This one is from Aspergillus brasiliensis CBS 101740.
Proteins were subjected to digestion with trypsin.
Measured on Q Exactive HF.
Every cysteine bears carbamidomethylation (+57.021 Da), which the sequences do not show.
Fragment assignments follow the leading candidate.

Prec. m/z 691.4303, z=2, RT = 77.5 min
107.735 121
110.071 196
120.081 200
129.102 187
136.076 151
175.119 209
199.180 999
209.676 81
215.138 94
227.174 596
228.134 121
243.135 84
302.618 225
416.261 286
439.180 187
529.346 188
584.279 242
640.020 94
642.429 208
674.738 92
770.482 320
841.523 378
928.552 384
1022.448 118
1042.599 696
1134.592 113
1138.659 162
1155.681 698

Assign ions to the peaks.
y_1 +R 175.12 | y_4 +GLA 416.26 | y_5 +L 529.35 | y_6 +L 642.43 | y_7 +Q 770.48 | y_8 +A 841.52 | y_9 +S 928.55 | y_10 +N 1042.60 | y_11 +L 1155.68 | b_2 +LI 227.17 | y_11-17 1138.66 | a_2 199.18 | int LN 228.13

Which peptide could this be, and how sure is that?
LILNSAQLLGLAR (prob. 99%)

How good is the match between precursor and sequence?
The m/z should be 691.4299 in theory, so the error is +0.6 ppm.